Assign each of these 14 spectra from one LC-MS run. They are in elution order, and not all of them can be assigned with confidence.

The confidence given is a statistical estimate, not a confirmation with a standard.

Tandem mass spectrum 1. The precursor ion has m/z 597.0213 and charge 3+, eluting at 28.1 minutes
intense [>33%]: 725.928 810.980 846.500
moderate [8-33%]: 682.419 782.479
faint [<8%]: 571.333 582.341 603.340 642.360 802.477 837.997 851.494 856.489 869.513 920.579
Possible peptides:
1) PAGLSSSLRPLKPAAAPR	0.90
Marked peaks: y6 (582.341) | y13^2 (682.419) | y14^2 (725.928) | y15^2 (782.479) | y16-NH3^2 (802.477) | y16^2 (810.980) | y17-NH3^2 (837.997) | y17^2 (846.500) | b9-H2O (851.494) | y9 (920.579)

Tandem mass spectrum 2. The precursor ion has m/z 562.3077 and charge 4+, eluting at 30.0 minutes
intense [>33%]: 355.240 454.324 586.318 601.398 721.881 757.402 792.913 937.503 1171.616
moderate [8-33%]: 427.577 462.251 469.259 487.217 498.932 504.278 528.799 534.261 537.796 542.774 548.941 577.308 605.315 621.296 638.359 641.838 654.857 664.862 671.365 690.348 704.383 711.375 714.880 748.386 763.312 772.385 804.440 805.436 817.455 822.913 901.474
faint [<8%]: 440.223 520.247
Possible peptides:
1) RVVVFTDKEPHGEIYTNLK as its M+1 isotope	0.99
Marked peaks: b3 (355.240) | y8^2 (469.259) | b13^3 (498.932) | b9-H2O^2 (528.799) | b9^2 (537.796) | y14^3 (548.941) | y10-H2O^2 (577.308) | b10^2 (586.318) | y5 (638.359) | y11-H2O^2 (641.838) | b11^2 (654.857) | y12^2 (714.880) | y13^2 (772.385) | b14^2 (804.440) | b7 (817.455) | y14^2 (822.913) | y8 (937.503) | y10 (1171.616)

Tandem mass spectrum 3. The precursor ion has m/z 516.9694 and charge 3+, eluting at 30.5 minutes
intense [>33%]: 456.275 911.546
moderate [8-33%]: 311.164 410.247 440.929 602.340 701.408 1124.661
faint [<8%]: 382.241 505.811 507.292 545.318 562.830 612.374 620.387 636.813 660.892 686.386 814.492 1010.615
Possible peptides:
1) EVPVNVPIVGK[+57.0215]NAR	0.70
Marked peaks: y12^3 (440.929) | y8^2 (456.275) | y9^2 (505.811) | int PVNVP (507.292) | y4 (545.318) | y10^2 (562.830) | y5 (602.340) | y12^2 (660.892) | y6 (701.408) | y7 (814.492) | y8 (911.546) | y9 (1010.615) | y10 (1124.661)

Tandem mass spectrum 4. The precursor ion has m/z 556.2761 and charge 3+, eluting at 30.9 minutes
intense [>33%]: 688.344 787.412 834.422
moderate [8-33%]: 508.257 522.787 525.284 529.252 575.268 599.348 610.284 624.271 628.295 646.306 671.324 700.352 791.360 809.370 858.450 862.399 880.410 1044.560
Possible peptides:
1) EKSETAYAVYQQHL	0.90
Marked peaks: y4-NH3 (508.257) | y4 (525.284) | b5 (575.268) | b6-H2O (628.295) | b6 (646.306) | y5-NH3 (671.324) | y5 (688.344) | y6 (787.412) | b7-H2O (791.360) | b7 (809.370) | y7 (858.450) | b8-H2O (862.399) | b8 (880.410)

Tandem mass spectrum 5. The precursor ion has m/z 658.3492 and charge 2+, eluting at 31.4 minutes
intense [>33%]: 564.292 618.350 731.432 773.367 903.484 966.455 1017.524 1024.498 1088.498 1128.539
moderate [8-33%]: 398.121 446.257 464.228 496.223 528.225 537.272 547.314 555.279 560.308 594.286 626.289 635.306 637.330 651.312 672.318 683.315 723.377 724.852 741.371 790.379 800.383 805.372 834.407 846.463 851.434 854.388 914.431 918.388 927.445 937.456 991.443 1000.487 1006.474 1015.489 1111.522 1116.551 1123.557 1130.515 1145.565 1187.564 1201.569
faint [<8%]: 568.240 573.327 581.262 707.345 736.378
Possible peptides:
1) GLQNGDIATS[+27.9949]AIK	0.80
2) GLQNGDIAT[+27.9949]SAIK	0.05
Too few site-determining ions to place the modification firmly.
Marked peaks for the leading candidate: y4 (446.257) | y5 (547.314) | y11-H2O^2 (564.292) | b6-NH3 (568.240) | y6 (618.350) | y7 (731.432) | y8 (846.463) | y9 (903.484) | y10-NH3 (1000.487) | y10 (1017.524)

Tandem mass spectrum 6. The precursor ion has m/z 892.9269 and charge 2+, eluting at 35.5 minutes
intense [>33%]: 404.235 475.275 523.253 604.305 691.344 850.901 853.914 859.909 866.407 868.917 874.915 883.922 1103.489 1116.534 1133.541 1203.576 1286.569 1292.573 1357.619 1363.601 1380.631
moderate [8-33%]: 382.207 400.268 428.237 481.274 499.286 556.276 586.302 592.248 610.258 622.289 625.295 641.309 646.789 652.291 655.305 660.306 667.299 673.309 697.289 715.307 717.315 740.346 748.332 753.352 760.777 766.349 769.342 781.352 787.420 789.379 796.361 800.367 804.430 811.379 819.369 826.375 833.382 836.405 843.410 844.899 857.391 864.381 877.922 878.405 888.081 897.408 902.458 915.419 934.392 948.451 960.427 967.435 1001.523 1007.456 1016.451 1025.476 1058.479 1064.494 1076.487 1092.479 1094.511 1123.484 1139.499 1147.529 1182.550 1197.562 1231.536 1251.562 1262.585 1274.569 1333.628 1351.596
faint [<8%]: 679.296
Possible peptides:
1) VSAGLAENQSLSEAWAK and an aluminium ion in place of three protons (+23.958 Da), position not fixed by the fragments	0.90
Marked peaks: y3 (404.235) | y4 (475.275) | b6-H2O (481.274) | b6 (499.286) | y5-H2O (586.302) | y5 (604.305) | b7 (652.291) | y12^2 (679.296) | y6 (691.344) | b8-H2O (748.332) | y7 (804.430) | parent-H2O^2 (883.922) | y9-H2O (1001.523) | b11-H2O (1076.487) | b11 (1094.511) | y10-NH3 (1116.534) | y10 (1133.541) | y11 (1286.569) | b13-H2O (1292.573) | y12 (1357.619) | b14-H2O (1363.601)

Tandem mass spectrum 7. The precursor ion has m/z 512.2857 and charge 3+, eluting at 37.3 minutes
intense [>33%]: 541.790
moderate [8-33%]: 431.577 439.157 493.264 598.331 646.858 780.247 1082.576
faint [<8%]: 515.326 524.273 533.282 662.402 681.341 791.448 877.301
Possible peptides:
1) EIPLPH[+57.0215]EFILNR	0.70
Marked peaks: y10^3 (431.577) | y7^2 (493.264) | y4 (515.326) | y8-NH3^2 (533.282) | y8^2 (541.790) | y9^2 (598.331) | y10^2 (646.858) | y5 (662.402) | y6 (791.448) | y8 (1082.576)

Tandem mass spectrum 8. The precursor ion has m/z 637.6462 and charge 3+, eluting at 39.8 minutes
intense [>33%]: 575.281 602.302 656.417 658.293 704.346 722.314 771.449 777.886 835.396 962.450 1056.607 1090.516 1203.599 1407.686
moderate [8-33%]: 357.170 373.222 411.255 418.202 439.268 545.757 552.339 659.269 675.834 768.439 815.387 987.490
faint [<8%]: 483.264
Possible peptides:
1) LENFGFIQFRPGGEYH	0.99
Marked peaks: b3 (357.170) | y9^2 (545.757) | y10^2 (602.302) | y6 (659.269) | y11^2 (675.834) | y12^2 (704.346) | y13^2 (777.886) | y7 (815.387) | y8 (962.450) | y9 (1090.516) | y10 (1203.599) | y12 (1407.686)

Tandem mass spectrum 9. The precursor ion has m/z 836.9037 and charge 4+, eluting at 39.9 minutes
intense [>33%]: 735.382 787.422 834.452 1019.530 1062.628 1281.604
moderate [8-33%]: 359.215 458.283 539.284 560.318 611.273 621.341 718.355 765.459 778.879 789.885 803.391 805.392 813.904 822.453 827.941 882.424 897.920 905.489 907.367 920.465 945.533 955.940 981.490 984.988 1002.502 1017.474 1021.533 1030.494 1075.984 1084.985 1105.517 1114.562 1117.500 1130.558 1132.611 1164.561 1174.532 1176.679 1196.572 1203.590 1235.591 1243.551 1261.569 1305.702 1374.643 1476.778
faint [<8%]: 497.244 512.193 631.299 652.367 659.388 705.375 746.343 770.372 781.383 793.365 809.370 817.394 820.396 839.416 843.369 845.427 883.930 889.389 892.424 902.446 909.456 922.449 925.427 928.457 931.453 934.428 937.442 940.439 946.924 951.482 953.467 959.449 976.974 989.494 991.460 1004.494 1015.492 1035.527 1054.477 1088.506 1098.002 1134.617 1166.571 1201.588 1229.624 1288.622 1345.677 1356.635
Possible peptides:
1) SAEYM[+15.9949]THAPLGSLNSVGGVATEINAVNYVSPR, carrying an aluminium ion in place of three protons (+23.958 Da) at an undetermined site	0.35
Marked peaks: y4 (458.283) | y5 (621.341) | y6-NH3 (718.355) | y6 (735.382) | y14-NH3^2 (770.372) | y14^2 (778.879) | y7 (834.452) | b8-CH4SO (843.369) | y8 (905.489) | b8 (907.367) | y18-NH3^2 (920.465) | y19-H2O^2 (976.974) | y9-NH3 (1002.502) | y9 (1019.530) | b21^2 (1030.494) | b22-H2O^2 (1098.002) | y22^2 (1114.562) | b10 (1117.500) | y10 (1132.611) | b11 (1174.532) | b12-H2O (1243.551) | b12 (1261.569) | b13-H2O (1356.635) | b13 (1374.643)

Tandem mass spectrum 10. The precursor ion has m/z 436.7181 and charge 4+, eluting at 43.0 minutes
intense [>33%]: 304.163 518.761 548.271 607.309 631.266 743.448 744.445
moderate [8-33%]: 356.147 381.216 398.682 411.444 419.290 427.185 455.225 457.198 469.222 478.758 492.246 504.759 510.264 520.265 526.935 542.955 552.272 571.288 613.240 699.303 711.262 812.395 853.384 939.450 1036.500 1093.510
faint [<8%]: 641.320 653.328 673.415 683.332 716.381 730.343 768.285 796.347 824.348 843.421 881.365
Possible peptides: no confident match

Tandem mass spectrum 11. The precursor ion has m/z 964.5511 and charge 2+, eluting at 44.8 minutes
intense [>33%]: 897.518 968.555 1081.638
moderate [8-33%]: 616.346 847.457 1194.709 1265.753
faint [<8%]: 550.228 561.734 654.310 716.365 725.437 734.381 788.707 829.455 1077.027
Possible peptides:
1) SLVFSEALLAPAIPSVSAR	0.90
Marked peaks: y6 (616.346) | b7-H2O (716.365) | b7 (734.381) | b8-H2O (829.455) | b8 (847.457) | y9 (897.518) | y10 (968.555) | y11 (1081.638) | y12 (1194.709) | y13 (1265.753)

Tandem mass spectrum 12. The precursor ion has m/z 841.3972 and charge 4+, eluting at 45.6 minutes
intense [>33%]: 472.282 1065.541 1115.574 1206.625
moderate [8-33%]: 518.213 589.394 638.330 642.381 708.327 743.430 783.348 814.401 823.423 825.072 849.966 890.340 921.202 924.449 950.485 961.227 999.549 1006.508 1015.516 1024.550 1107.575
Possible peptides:
1) AESETGEEGPM[+15.9949]VTESDIQHIVSSW[+3.9949]TGIPVEK	0.30
2) AESETGEEGP[+15.9949]MVTESDIQHIVSSW[+3.9949]TGIPVEK	0.05
Too few site-determining ions to place the modification firmly.
Marked peaks for the leading candidate: y4 (472.282) | b5 (518.213) | y6 (642.381) | y7 (743.430) | y22^3 (825.072) | b9 (890.340) | y17^2 (950.485) | y18-NH3^2 (1006.508) | y19^2 (1065.541) | y10 (1107.575) | y11 (1206.625)

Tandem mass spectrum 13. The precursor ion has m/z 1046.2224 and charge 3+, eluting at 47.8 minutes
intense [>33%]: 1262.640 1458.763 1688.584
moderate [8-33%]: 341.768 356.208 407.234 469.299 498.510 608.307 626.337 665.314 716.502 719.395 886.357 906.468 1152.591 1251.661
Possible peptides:
1) ILELGPENASQVILSNPVLNEGALEELM[+15.9949]K	0.90
Marked peaks: y3 (407.234) | b4 (469.299) | y5 (665.314) | y8 (906.468) | b11 (1152.591) | b12 (1251.661) | y11 (1262.640) | y13 (1458.763)

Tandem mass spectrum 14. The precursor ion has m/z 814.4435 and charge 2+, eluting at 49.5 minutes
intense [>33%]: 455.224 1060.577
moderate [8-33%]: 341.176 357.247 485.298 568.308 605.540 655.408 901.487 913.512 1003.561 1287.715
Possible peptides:
1) [+27.9949]-AIQNLFEEGIQLPK	0.40
Marked peaks: b3 (341.176) | y3 (357.247) | b4 (455.224) | b5 (568.308) | y6 (655.408) | y8 (913.512) | y9 (1060.577) | y11 (1287.715)

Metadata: The specimen is from Arabidopsis thaliana. Thylakoids pelleted from leaf homogenate; plastoglobules released by sonication and floated on sucrose, lyophilized; SDS-PAGE, lanes cut into 7 or 9 slices, in-gel trypsin digestion; label-free nano-LC-MS/MS on Q Exactive. Recorded for this sample: strain: Col-0; time: 2.5 weeks growth; medium: soil, 16 hour photoperiod. Cleavage enzyme: trypsin. Spectrometer: Q Exactive.